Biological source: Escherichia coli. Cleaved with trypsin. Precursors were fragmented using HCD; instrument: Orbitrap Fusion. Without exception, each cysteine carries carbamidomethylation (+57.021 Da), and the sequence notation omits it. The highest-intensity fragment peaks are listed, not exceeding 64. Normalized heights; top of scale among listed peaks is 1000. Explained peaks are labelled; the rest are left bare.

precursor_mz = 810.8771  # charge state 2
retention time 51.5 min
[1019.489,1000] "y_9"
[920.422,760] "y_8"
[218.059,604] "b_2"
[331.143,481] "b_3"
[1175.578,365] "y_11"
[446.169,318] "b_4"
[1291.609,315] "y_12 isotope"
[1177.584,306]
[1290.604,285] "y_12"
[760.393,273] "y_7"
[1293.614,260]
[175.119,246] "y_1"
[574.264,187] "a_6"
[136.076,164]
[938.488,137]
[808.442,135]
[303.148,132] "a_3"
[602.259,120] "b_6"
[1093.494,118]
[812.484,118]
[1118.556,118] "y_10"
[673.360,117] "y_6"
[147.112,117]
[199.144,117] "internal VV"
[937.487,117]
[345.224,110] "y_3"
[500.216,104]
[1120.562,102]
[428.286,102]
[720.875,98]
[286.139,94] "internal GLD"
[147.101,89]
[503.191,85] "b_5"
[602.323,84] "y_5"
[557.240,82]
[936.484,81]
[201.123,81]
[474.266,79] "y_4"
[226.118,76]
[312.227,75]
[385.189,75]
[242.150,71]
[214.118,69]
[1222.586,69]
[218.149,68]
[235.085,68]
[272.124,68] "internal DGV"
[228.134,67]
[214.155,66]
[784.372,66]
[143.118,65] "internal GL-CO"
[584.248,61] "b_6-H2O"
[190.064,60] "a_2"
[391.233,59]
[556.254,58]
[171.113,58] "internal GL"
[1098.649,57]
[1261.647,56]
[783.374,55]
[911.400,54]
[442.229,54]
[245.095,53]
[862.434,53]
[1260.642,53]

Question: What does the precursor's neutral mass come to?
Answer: 1619.740 Da. Working: subtract the proton mass 1.00728 from the m/z, then multiply by 2.

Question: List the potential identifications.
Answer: CGLDGVVCSAQEAVR
Match confidence: very high, 99%
Could also be: none in contention

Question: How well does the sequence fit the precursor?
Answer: Calculated m/z 810.8771 implies an error of 0.0 ppm.